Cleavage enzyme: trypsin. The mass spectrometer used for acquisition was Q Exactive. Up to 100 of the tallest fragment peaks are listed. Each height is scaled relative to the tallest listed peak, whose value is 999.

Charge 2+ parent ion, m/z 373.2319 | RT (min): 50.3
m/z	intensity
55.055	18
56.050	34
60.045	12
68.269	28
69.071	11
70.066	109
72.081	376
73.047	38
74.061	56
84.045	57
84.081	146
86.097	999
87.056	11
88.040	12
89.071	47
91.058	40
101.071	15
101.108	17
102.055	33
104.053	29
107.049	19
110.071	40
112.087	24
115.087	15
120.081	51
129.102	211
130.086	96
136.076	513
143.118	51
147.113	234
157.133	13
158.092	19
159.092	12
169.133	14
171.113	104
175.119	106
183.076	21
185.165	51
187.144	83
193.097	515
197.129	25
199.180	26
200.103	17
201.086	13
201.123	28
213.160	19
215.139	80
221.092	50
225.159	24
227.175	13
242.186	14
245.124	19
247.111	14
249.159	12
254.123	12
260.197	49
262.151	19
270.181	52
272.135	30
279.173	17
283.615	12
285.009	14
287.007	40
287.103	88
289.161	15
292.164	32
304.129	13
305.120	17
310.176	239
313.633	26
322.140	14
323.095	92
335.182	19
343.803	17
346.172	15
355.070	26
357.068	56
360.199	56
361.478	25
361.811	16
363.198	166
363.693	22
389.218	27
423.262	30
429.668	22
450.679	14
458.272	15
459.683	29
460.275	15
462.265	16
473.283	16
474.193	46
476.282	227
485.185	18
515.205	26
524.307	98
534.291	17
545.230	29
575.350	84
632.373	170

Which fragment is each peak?
- y1 +R, 175.119
- y2 +S, 262.151
- y3 +T, 363.198
- y4 +L, 476.282
- y5 +V, 575.350
- y6 +G, 632.373
- b2 +LG, 171.113
- b3 +V, 270.181
- y1-NH3, 158.092
- y2-NH3, 245.124
- y3-NH3, 346.172
- y4-H2O, 458.272
- y5-H2O 2+, 279.173
- a2, 143.118
- a3, 242.186
- imm(S), 60.045
- imm(V), 72.081
- imm(T), 74.061
- imm(L/I), 86.097
- imm(R-NH3), 112.087

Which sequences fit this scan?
{"LGVLTSR": "95%"}

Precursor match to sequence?
The calculated m/z comes out at 373.2320, for an error of -0.2 ppm.